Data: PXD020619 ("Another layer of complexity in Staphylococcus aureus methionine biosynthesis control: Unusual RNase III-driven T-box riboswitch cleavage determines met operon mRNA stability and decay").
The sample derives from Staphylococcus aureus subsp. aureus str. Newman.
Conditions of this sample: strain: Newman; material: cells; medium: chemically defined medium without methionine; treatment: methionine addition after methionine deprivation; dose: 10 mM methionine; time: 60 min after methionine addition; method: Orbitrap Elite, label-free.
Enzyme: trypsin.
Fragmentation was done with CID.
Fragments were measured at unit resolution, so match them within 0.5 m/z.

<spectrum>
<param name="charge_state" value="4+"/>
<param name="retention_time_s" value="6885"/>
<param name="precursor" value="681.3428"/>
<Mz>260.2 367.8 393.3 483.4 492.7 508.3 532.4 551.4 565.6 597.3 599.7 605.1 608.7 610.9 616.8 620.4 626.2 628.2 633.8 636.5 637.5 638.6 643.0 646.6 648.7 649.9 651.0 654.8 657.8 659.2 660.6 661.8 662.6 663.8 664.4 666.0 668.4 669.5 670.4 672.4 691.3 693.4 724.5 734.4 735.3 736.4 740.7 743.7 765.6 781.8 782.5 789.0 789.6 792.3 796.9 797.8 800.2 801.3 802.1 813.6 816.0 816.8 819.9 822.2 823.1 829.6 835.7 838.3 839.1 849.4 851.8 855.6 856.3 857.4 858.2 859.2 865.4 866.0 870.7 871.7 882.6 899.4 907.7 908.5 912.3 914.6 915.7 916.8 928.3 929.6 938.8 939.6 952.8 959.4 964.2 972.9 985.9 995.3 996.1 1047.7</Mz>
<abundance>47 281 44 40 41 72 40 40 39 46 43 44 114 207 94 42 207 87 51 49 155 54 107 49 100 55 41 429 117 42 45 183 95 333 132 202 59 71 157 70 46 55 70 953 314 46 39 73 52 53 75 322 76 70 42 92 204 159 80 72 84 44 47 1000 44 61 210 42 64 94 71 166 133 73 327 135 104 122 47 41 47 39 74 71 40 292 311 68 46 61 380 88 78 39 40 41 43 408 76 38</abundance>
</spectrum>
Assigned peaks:
393.3	y(3)
508.3	y(4)
637.5	y(5)
734.4	y(6)
367.8	y(6)^2
789.0	y(20)^3
822.2	y(21)^3
855.6	y(22)^3
260.2	b(2)
691.3	b(6)
1047.7	b(9)
938.8	b(16)^2
626.2	b(16)^3
995.3	b(17)^2
663.8	b(17)^3
657.8	b(12)-H2O^2 or b(17)-H2O^3
735.3	y(6) M+1
Peptide: (+57.02)-TTVANFKDILDGKYDHIPEDAFR (70%)
Observed mass: 2721.342 Da